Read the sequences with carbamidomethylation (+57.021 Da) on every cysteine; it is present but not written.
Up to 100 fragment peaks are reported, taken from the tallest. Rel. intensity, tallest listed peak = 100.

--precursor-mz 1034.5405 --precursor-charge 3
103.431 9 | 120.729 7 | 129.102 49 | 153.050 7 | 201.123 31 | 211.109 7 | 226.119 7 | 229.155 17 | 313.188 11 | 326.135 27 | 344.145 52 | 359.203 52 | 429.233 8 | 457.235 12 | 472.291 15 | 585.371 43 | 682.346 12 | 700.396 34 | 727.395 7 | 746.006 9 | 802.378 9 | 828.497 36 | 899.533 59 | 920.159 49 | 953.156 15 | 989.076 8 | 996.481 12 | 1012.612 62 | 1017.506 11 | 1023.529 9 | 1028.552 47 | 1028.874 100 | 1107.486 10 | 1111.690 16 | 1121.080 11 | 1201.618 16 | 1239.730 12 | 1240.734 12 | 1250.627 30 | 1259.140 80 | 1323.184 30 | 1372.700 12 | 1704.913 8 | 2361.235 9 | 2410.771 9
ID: EVDLKDYEDQQKQLEQ(+0.98)VIAKDLLPSR 65% / EVDLKDYEDQQKQ(+0.98)LEQVIAKDLLPSR 10% / EVDLKDYEDQQ(+0.98)KQLEQVIAKDLLPSR 5% / EVDLKDYEDQ(+0.98)QKQLEQVIAKDLLPSR 5%
Source protein: Fibrinogen alpha chain (FGA, P02671)
Neutral mass: 3100.600 Da
Explained peaks for the first candidate: 1028.874 precursor-NH3^3, 1259.140 b21^2, 1012.612 y9, 899.533 y8, 344.145 b3, 359.203 y3, 920.159 y23^3, 1028.552 precursor-H2O^3, 585.371 y5, 828.497 y7, 700.396 y6, 201.123 a2, 1250.627 b21-NH3^2, 1323.184 y22^2, 326.135 b3-H2O, 1201.618 b20^2, 1111.690 y10, 472.291 y4, 457.235 b4, 1240.734 y11, 682.346 b6-H2O, 1107.486 b9, 429.233 a4, 989.076 y17-H2O^2, 211.109 b2-H2O

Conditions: The material is from Homo sapiens. Recorded for this sample: material: ejaculated spermatozoa. The proteins had been digested by trypsin. Tandem mass spectra were obtained by HCD.